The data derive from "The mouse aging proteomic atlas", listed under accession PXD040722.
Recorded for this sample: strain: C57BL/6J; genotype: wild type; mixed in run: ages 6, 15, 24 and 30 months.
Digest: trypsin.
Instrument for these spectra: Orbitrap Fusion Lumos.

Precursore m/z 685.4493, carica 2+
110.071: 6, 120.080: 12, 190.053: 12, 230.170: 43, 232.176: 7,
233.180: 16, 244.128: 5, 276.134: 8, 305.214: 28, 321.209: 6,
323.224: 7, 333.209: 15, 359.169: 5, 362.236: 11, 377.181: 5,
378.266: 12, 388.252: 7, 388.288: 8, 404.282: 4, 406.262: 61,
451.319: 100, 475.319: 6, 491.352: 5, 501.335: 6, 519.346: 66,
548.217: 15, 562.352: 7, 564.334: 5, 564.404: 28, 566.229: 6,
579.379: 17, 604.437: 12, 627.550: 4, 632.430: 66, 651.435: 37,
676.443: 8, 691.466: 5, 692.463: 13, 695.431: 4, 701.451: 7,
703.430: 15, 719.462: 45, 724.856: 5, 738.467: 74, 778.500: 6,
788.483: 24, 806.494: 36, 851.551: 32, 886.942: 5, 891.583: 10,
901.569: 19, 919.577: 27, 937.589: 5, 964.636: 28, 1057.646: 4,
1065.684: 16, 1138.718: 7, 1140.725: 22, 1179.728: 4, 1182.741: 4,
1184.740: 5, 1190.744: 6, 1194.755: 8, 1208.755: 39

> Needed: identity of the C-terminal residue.
Lysine, written K.

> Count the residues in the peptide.
The peptide has 7 residues.

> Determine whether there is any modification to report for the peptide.
Yes. On the peptide: a TMTpro tag on the N-terminus and a TMTpro tag on K7.

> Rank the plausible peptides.
[+304.2071]-TLLSSLK[+304.2071]
Certainty: probable, 95%

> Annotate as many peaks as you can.
y(1)	451.319
y(2)	564.404
y(3)	651.435
y(4)	738.467
y(5)	851.551
y(6)	964.636
b(1)	406.262
b(2)	519.346
b(3)	632.430
b(4)	719.462
b(5)	806.494
b(6)	919.577
b(2)-H2O	501.335
b(4)-H2O	701.451
b(5)-H2O	788.483
b(6)-H2O	901.569
a(1)	378.266
a(2)	491.352
a(3)	604.437
a(4)	691.466
a(5)	778.500
a(6)	891.583
precursor-H2O^2	676.443
whole tag	305.214